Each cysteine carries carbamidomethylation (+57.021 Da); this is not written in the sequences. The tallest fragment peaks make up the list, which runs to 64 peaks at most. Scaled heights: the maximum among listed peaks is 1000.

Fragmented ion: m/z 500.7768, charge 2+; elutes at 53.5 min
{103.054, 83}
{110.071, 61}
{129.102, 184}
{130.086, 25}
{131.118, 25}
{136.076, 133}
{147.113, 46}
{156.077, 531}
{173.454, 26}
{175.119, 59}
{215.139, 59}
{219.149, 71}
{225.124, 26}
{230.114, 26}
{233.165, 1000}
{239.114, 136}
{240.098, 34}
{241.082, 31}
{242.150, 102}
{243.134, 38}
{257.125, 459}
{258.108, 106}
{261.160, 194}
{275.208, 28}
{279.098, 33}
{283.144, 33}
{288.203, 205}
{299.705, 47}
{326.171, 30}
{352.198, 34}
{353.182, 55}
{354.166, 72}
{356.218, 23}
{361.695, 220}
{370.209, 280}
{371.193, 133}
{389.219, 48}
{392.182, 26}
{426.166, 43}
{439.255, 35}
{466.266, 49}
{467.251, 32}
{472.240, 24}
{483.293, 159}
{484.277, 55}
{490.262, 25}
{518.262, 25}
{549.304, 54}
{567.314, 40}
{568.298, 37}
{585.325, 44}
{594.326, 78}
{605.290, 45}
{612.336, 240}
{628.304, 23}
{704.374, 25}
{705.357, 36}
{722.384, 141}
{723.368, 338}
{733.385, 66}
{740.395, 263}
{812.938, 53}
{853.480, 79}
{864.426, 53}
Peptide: FLQEILTH
Confidence: firm, 99%
Runners-up: none in contention
Mods: none
Formula: C47H73N11O13
Calculated mass: 999.5389 Da
Bond coverage: 7 of 7
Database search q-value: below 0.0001
Order taken from the database: none
Labelled peaks: {"y1": 156.077, "y2": 257.125, "y3": 370.209, "y4": 483.293, "y4 2+": 242.150, "y5": 612.336, "y6": 740.395, "y7": 853.480, "b2": 261.160, "b3": 389.219, "b4": 518.262, "y2-H2O": 239.114, "y3-H2O": 352.198, "y5-H2O": 594.326, "y6-H2O": 722.384, "y6-NH3": 723.368, "y6-H2O 2+": 361.695, "a2": 233.165, "internal LT": 215.139, "internal EI-H2O": 225.124, "internal QE-CO": 230.114, "internal QE-H2O": 240.098, "internal EI": 243.134, "internal QE": 258.108, "internal LQE-H2O": 353.182, "internal EIL": 356.218, "internal LQE": 371.193, "internal LQEI": 484.277, "H immonium": 110.071}
Likely co-fragmented peptide: VFYDLMKDSDIR, charge 3, m/z 501.25; its peaks: y1 175.119, y2 288.203, y4 490.262, y5 605.290, y6 733.385, y7 864.426

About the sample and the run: The study's record names Sulfurospirillum multivorans and Sulfurospirillum cavolei NBRC 109482. The digesting enzyme was trypsin. MS2 spectra: HCD, acquired on Orbitrap Fusion.